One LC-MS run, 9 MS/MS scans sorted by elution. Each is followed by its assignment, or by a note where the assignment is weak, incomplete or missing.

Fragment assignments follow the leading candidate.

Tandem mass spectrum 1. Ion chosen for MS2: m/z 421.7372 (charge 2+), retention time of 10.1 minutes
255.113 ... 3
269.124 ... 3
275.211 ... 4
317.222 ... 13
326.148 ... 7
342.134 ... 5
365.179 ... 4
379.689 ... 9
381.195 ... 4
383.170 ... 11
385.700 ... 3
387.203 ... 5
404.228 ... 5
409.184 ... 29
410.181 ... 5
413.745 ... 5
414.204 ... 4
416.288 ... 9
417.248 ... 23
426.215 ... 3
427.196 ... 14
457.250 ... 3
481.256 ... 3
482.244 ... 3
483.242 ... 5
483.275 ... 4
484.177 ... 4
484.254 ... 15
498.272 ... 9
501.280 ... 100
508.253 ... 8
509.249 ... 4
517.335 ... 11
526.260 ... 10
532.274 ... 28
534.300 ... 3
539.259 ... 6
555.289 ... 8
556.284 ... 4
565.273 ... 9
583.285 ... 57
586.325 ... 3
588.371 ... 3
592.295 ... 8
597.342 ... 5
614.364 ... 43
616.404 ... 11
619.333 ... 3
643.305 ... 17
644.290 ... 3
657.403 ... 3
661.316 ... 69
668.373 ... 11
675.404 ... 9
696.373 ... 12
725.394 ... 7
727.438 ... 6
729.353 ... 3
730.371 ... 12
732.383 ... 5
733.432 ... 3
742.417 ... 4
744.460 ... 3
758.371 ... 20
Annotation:
317.222 → y3 +GLK
416.288 → y4 +V
517.335 → y5 +T
588.371 → y6 +A
657.403 → y7 +S[-18.0106]
255.113 → b3 +QGS[-18.0106]
326.148 → b4 +A
427.196 → b5 +T
526.260 → b6 +V
583.285 → b7 +G
696.373 → b8 +L
409.184 → b5-H2O
508.253 → b6-H2O
509.249 → b6-NH3
565.273 → b7-H2O
498.272 → a6
555.289 → a7
668.373 → a8
Candidate: QGS[-18.0106]ATVGLK
ID confidence: 65%

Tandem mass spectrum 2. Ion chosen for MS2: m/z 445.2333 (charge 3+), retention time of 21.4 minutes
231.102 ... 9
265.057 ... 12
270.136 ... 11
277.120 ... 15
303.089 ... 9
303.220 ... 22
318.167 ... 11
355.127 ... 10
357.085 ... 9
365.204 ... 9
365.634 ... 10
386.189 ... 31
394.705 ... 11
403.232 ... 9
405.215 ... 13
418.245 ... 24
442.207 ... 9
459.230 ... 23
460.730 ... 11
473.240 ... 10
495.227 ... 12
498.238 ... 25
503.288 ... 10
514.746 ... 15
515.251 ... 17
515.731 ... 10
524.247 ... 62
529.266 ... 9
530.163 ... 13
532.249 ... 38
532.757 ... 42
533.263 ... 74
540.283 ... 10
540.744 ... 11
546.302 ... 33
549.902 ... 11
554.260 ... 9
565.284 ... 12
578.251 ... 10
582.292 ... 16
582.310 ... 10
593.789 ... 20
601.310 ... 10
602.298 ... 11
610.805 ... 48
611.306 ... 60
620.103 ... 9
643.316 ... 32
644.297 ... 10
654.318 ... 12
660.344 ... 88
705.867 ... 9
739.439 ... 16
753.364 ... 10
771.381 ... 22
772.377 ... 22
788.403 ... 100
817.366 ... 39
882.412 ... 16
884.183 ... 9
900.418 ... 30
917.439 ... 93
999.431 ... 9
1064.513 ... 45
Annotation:
303.220 → y2 +RK
418.245 → y3 +D
660.344 → y5 +NQ
394.705 → y6²⁺ +Q
917.439 → y7 +E
459.230 → y7²⁺
1064.513 → y8 +F
532.757 → y8²⁺
582.292 → y9²⁺ +V
610.805 → y10²⁺ +G
546.302 → b5
788.403 → b7 +QN
529.266 → y4-NH3
643.316 → y5-NH3
386.189 → y6-NH3²⁺
900.418 → y7-NH3
524.247 → y8-NH3²⁺
602.298 → y10-NH3²⁺
771.381 → b7-NH3
277.120 → FE internal
611.306 → y10²⁺ iso1
Candidate: LGVFEQNQDRK
ID confidence: 99%

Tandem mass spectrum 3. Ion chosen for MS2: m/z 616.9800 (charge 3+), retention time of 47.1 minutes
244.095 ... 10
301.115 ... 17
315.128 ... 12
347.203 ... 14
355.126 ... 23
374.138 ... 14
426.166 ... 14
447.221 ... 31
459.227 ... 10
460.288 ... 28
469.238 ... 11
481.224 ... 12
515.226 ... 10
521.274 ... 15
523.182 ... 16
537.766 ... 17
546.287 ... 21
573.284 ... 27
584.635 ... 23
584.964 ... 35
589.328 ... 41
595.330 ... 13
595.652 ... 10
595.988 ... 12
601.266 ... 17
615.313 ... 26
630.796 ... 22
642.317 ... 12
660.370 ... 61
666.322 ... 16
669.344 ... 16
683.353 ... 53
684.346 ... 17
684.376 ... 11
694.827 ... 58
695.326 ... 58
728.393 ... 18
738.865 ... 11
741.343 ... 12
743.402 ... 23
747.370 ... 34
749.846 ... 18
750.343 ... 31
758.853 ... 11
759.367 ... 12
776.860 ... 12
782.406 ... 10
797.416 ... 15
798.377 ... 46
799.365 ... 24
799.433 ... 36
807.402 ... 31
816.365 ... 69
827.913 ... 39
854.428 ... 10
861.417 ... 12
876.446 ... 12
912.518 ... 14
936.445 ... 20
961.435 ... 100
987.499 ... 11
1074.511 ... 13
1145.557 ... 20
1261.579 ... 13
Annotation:
347.203 → y3 +TAR
460.288 → y4 +L
589.328 → y5 +E
660.370 → y6 +A
807.402 → y7 +M[+15.9949]
936.445 → y8 +E
615.313 → b5
728.393 → b6 +L
799.433 → b7 +A
912.518 → b8 +L
521.274 → b9²⁺ +E
694.827 → b12²⁺ +M[+15.9949]AE
743.402 → y7-CH4SO
469.238 → b4-H2O
782.406 → b7-NH3
695.326 → b12²⁺ iso1
Candidate: KTQEQLALEM[+15.9949]AELTAR via the M+1 peak
ID confidence: 80%

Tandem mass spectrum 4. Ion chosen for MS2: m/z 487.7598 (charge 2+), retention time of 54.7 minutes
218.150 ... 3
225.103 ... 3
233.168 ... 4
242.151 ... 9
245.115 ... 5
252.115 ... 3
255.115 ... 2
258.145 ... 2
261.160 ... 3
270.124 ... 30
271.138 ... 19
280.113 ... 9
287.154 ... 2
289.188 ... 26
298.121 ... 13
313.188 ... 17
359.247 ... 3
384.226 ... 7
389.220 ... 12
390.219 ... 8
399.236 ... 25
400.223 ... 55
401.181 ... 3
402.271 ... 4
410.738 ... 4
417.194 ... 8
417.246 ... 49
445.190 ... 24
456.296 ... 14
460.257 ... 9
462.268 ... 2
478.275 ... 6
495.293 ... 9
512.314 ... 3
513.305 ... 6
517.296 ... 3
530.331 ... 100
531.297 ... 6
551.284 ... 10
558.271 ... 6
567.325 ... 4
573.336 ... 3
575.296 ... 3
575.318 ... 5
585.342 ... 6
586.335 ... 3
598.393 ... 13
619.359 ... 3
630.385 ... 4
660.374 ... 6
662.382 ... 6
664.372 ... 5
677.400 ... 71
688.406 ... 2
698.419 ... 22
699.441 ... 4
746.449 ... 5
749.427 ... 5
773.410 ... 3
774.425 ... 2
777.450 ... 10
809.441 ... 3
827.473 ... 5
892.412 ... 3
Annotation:
218.150 → y2 +AK
289.188 → y3 +A
417.246 → y4 +Q
530.331 → y5 +L
677.400 → y6 +F
298.121 → b2 +[-18.0106]-EW
445.190 → b3 +F
558.271 → b4 +L
399.236 → y4-H2O
400.223 → y4-NH3
513.305 → y5-NH3
660.374 → y6-NH3
280.113 → b2-H2O
270.124 → a2
417.194 → a3
242.151 → LQ internal
261.160 → FL internal
313.188 → LQA internal
384.226 → LQAA internal
389.220 → FLQ internal
460.257 → FLQA internal
575.296 → WFLQ internal
Candidate: [-18.0106]-EWFLQAAK
ID confidence: 75%

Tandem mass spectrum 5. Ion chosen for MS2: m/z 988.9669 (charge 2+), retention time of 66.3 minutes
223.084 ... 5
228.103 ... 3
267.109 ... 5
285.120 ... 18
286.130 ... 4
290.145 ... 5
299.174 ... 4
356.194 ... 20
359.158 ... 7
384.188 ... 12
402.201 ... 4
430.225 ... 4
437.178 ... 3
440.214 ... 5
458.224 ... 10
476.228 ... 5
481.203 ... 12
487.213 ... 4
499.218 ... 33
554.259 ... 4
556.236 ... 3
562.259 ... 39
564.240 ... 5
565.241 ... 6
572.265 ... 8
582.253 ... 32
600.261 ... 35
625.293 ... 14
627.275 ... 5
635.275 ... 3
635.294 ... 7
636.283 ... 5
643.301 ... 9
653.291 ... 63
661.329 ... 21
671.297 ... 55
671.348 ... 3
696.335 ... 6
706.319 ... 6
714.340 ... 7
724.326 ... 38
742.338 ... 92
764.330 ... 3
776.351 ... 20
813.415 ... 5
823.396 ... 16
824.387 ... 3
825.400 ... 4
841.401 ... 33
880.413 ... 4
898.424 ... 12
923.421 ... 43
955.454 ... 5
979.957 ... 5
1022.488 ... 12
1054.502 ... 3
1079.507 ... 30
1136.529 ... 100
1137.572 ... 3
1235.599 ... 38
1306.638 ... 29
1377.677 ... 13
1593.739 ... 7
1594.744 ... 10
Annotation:
290.145 → y2 +DR
562.259 → y5 +SNA
661.329 → y6 +V
776.351 → y7 +D
923.421 → y8 +F
1022.488 → y9 +V
1079.507 → y10 +G
487.213 → b6
898.424 → b11
955.454 → b12 +G
880.413 → b11-H2O
979.957 → precursor-H2O²⁺
Candidate: GTGGVDT[-18.0106]AAVSGVFDVSNADR
ID confidence: 15%
Runners-up: GTGGVDT[-18.0106]AAVGSVFDVSNADR (10%); GTGGVDTAAVGS[-18.0106]VFDVSNADR (5%)

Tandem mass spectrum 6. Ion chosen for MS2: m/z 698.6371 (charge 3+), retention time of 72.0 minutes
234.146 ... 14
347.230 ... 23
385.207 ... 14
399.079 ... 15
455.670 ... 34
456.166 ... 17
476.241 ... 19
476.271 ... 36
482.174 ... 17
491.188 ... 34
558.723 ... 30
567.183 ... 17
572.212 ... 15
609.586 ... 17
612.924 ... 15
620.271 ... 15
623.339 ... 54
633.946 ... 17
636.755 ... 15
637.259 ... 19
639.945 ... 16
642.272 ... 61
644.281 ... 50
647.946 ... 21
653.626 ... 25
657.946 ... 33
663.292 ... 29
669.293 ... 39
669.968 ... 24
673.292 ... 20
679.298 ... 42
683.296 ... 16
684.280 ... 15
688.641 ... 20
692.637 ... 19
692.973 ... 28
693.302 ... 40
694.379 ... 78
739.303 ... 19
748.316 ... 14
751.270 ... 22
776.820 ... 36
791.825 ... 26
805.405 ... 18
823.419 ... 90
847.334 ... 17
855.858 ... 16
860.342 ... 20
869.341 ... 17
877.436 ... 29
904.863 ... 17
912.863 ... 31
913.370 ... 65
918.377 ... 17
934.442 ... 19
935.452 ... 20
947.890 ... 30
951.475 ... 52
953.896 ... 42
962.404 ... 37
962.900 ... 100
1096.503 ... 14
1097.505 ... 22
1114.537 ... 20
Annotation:
234.146 → y2 +SK
347.230 → y3 +I
476.271 → y4 +E
623.339 → y5 +F
694.379 → y6 +A
823.419 → y7 +E
951.475 → y8 +Q
476.241 → y8²⁺
1114.537 → y9 +Y
912.863 → y15²⁺
962.404 → y16²⁺ +V
805.405 → y7-H2O
934.442 → y8-NH3
1097.505 → y9-NH3
953.896 → y16-NH3²⁺
692.637 → precursor-H2O³⁺
692.973 → precursor-NH3³⁺
693.302 → precursor-NH3³⁺ iso1
913.370 → y15²⁺ iso1
935.452 → y8-NH3 iso1
Candidate: GIVDQSQQAYQEAFEISK with an iron(III) ion in place of three protons (+52.911 Da) (unlocalised)
ID confidence: 90%

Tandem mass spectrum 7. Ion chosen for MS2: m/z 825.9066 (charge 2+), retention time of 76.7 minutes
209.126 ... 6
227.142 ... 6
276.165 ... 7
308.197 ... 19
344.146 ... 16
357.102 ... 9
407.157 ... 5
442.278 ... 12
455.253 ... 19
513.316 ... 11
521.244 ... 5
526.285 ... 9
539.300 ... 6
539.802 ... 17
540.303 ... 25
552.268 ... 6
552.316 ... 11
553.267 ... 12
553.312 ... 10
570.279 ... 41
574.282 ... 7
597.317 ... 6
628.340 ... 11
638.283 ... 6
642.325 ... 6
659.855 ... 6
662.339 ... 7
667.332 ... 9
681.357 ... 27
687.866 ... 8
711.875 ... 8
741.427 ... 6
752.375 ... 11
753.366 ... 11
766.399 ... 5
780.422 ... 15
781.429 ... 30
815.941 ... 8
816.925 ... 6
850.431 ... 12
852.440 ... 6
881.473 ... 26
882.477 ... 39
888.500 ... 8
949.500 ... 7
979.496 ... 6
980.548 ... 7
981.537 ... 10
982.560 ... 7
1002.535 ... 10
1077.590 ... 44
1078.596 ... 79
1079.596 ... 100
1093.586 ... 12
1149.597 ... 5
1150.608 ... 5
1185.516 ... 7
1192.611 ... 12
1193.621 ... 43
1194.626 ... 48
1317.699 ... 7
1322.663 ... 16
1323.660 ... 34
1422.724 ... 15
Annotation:
442.278 → y4
513.316 → y5 +A
628.340 → y6 +D
741.427 → y7 +L
888.500 → y8 +F
1002.535 → y9 +N
1149.597 → y10 +F
1317.699 → y12 +PA
687.866 → y13²⁺ +G
752.375 → y14²⁺ +E
1150.608 → y10 iso1
Candidate: M[+15.9949]EGPAFNFLDAPAVR
ID confidence: 90%

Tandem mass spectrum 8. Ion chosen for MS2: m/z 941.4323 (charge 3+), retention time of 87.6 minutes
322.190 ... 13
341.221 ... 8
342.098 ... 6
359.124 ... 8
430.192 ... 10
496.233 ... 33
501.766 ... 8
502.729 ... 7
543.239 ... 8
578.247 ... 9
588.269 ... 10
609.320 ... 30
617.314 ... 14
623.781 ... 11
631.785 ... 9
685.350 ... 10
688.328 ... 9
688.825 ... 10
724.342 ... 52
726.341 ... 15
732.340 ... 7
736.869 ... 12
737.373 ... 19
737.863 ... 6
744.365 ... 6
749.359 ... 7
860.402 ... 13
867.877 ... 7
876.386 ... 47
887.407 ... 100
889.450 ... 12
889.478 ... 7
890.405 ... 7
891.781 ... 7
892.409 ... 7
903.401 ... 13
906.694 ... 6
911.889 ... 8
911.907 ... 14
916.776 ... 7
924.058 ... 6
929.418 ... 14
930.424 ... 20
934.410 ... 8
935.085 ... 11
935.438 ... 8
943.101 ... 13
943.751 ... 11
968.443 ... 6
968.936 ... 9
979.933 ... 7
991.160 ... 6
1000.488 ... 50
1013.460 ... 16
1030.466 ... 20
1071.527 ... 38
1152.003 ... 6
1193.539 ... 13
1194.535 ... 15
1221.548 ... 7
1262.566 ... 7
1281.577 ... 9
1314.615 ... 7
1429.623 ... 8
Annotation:
322.190 → y2 +FR
496.233 → y3 +C[+71.0371]
609.320 → y4 +I
724.342 → y5 +D
887.407 → y6 +Y
1000.488 → y7 +L
1071.527 → y8 +A
1314.615 → y10 +NE
341.221 → b3 +QLV
685.350 → b6 +ENT
929.418 → b8 +DE
1030.466 → b9 +T
1193.539 → b10 +Y
430.192 → SIDN internal
1194.535 → b10 iso1
Candidate: QLVENTDETYSIDNEALYDIC[+71.0371]FR
ID confidence: 99%

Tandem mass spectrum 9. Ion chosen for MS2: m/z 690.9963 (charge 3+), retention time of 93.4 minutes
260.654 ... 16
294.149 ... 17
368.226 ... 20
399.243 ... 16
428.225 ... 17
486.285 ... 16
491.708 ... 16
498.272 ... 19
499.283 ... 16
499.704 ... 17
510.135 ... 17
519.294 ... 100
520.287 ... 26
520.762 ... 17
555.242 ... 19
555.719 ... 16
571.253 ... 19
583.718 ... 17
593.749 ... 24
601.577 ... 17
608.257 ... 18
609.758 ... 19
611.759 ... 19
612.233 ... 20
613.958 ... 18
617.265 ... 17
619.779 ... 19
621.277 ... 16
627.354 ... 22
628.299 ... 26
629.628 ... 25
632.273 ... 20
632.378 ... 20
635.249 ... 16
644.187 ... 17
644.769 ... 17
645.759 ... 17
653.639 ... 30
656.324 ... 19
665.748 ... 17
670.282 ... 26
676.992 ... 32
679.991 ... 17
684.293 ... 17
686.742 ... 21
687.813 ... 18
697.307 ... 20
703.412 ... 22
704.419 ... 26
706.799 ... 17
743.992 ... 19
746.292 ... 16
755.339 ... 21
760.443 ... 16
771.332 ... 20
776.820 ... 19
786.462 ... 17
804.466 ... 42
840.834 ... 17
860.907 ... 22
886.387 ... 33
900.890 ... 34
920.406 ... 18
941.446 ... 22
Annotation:
519.294 → y5
632.378 → y6 +L
703.412 → y7 +A
804.466 → y8 +T
920.406 → b9
Candidate: IIGLDQVAGMSETALPGAFK and an iron(III) ion in place of three protons (+52.911 Da), position not fixed by the fragments
ID confidence: 40%

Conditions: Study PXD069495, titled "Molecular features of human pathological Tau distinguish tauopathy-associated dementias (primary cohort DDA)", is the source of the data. This one is from Homo sapiens. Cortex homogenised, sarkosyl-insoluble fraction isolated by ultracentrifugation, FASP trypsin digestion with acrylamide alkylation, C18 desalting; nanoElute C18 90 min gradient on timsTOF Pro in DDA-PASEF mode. Conditions of this sample: material: cerebral cortex; clinical group: chronic traumatic encephalopathy; extract: sarkosyl-insoluble fraction. Enzyme: trypsin. Tandem mass spectra were obtained on timsTOF Pro.